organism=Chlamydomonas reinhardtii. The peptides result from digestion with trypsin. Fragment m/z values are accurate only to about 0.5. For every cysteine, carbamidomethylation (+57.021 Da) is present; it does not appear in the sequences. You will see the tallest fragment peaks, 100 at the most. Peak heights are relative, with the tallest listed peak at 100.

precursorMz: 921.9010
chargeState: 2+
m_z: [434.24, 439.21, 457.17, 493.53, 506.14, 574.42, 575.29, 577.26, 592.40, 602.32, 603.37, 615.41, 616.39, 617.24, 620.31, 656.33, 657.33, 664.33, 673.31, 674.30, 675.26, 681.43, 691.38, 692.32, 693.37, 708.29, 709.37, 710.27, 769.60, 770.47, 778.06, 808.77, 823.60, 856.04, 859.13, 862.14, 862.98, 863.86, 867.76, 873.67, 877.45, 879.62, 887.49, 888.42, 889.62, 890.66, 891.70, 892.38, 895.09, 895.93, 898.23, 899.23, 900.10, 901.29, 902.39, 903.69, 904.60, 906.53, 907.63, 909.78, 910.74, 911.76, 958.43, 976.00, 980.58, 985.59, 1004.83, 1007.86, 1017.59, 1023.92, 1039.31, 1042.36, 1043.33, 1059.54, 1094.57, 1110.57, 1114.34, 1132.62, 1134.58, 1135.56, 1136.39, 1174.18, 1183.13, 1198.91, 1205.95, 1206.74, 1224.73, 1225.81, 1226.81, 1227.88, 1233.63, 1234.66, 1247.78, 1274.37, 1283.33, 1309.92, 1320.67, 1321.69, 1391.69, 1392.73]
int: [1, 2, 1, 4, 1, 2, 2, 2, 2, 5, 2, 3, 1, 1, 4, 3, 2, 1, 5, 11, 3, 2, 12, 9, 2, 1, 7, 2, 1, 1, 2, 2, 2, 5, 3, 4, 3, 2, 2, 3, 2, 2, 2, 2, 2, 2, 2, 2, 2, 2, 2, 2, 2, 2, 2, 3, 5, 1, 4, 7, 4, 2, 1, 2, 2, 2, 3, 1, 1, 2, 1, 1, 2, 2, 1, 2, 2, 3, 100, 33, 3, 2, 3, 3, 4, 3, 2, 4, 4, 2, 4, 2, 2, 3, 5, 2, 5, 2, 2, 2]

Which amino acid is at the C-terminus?
It is glycine (G).

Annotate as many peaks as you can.
1134.58 → y12
1135.56 → y12 isotope
691.38 → b7-H2O
709.37 → b7
602.32 → y6-H2O
1320.67 → y14
1233.63 → y13
620.31 → y6
1234.66 → y13 isotope
1321.69 → y14 isotope
710.27 → b7 isotope

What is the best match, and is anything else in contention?
SNSYASVPGGSSEADMARG
Probability correct: 0.99
Lower-ranked matches: none found

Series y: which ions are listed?
y6, y12, y13 and y14.

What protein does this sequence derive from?
tRNA-dihydrouridine(47) synthase [NAD(P)(+)] (CHLRE_04g229948v5, A0A2K3DUZ8), residues 780 to 798.

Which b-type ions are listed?
b7.